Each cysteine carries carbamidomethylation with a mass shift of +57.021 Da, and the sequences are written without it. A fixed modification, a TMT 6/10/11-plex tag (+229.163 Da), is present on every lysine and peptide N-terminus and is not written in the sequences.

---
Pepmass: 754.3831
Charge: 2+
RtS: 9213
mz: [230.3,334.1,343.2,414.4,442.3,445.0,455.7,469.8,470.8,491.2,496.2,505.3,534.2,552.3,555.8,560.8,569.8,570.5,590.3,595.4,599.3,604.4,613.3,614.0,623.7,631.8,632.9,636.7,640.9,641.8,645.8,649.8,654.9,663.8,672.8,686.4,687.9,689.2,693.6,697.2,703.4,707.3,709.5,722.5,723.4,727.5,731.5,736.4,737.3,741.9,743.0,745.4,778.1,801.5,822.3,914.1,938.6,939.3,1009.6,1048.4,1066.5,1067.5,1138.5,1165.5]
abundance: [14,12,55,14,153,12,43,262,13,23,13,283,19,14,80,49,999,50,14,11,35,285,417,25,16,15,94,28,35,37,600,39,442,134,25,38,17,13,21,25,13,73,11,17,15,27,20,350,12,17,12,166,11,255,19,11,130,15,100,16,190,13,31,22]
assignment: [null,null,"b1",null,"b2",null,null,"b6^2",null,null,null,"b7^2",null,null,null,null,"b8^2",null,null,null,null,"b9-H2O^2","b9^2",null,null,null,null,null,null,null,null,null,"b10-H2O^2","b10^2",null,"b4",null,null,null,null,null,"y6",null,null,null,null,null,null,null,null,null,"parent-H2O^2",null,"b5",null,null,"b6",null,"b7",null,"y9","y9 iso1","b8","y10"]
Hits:
#1 LVPFDHAESTY, probability 99%
Calculated mass: 1506.7557 Da; Precursor mass error: -2.7 ppm; Share of listed intensity explained: 67%; Bond coverage: 9 of 10; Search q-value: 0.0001; Cleavage: one end was not made by the enzyme; Residues the ladder does not order: P3-F4

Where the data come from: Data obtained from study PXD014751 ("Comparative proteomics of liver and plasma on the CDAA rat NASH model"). The sample derives from Rattus norvegicus. Recorded for this sample: strain: Han Wistar (RjHan:WI); time: 12 weeks on diet; diet: CDAA and CSAA animals mixed in one TMT plex. Proteins were digested with trypsin. The fragmentation method was CID, and the measurements were made on Orbitrap Fusion Lumos. Fragment m/z values are accurate only to about 0.5.